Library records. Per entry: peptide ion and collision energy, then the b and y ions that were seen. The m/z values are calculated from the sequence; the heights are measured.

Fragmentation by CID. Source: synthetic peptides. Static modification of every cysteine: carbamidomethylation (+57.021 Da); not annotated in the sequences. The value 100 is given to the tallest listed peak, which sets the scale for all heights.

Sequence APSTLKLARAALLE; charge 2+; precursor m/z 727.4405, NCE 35
[256.129 2] "b3"
[261.145 3] "y2"
[357.177 2] "b4"
[374.229 1] "y3"
[469.793 2] "b9(2+)"
[470.261 9] "b5"
[492.814 1] "y9(2+)"
[505.311 4] "b10(2+)"
[540.830 15] "b11(2+)"
[549.356 1] "y10(2+)"
[597.372 38] "b12(2+)"
[598.356 30] "b6"
[599.880 8] "y11(2+)"
[643.396 12] "y12(2+)"
[653.914 100] "b13(2+)"
[672.404 10] "y6"
[691.922 15] "y13(2+)"
[711.440 9] "b7"
[743.441 21] "y7"
[782.477 7] "b8"
[856.525 31] "y8"
[938.578 7] "b9"
[984.620 25] "y9"
[1009.615 4] "b10"
[1080.652 9] "b11"
[1097.704 7] "y10"
[1193.736 8] "b12"
[1198.752 4] "y11"
[1285.784 3] "y12"
[1306.821 4] "b13"

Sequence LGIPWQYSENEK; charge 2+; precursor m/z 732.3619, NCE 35
[284.197 3] "b3"
[590.767 100] "y9(2+)"
[606.273 3] "y5"
[647.309 8] "y10(2+)"
[695.388 2] "b6"
[769.336 6] "y6"
[858.451 2] "b7"
[897.395 5] "y7"
[1083.474 2] "y8"
[1180.527 20] "y9"

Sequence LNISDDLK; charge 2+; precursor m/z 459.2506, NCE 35
[147.113 3] "y1"
[228.134 52] "b2"
[260.197 26] "y2"
[341.218 11] "b3"
[345.687 4] "y6(2+)"
[375.224 8] "y3"
[402.709 2] "y7(2+)"
[428.250 4] "b4"
[490.251 20] "y4"
[543.277 3] "b5"
[577.283 66] "y5"
[658.304 20] "b6"
[690.367 100] "y6"
[771.388 2] "b7"
[804.410 15] "y7"

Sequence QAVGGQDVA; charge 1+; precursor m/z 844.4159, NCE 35
[299.171 1] "b3"
[413.214 4] "b5"
[432.209 3] "y4"
[489.230 1] "y5"
[541.273 8] "b6"
[546.252 21] "y6"
[645.320 32] "y7"
[656.300 34] "b7"
[755.368 100] "b8"

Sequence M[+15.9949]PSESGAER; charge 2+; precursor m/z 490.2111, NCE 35
[175.119 14] "y1"
[216.614 7] "y4(2+)"
[245.095 52] "b2"
[304.162 41] "y2"
[332.127 10] "b3"
[375.199 17] "y3"
[416.693 17] "y8(2+)"
[432.220 45] "y4"
[461.170 17] "b4"
[519.252 76] "y5"
[548.202 7] "b5"
[605.224 3] "b6"
[648.295 48] "y6"
[735.327 100] "y7"
[805.303 7] "b8"
[832.380 31] "y8"

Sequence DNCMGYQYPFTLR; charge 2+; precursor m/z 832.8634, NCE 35
[288.203 3] "y2"
[389.251 5] "y3"
[390.108 10] "b3"
[521.148 4] "b4"
[536.319 3] "y4"
[578.170 5] "b5"
[633.372 100] "y5"
[718.328 24] "y11(2+)"
[741.233 12] "b6"
[775.350 3] "y12(2+)"
[796.435 60] "y6"
[869.292 13] "b7"
[924.494 41] "y7"
[1032.355 40] "b8"
[1087.557 16] "y8"
[1129.408 2] "b9"
[1144.579 41] "y9"
[1275.619 15] "y10"
[1276.476 10] "b10"
[1377.524 4] "b11"
[1490.608 6] "b12"

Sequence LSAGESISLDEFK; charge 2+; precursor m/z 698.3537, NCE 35
[201.123 2] "b2"
[272.160 1] "b3"
[294.181 12] "y2"
[329.182 3] "b4"
[369.687 1] "y6(2+)"
[423.224 12] "y3"
[458.225 12] "b5"
[469.745 1] "y8(2+)"
[534.266 1] "y9(2+)"
[538.251 22] "y4"
[545.257 7] "b6"
[562.777 4] "y10(2+)"
[598.296 23] "y11(2+)"
[641.812 21] "y12(2+)"
[651.335 20] "y5"
[658.341 17] "b7"
[738.367 100] "y6"
[745.373 3] "b8"
[851.451 37] "y7"
[858.457 4] "b9"
[938.483 89] "y8"
[973.484 14] "b10"
[1067.526 20] "y9"
[1102.526 15] "b11"
[1124.547 47] "y10"
[1195.584 35] "y11"
[1249.595 4] "b12"
[1282.616 9] "y12"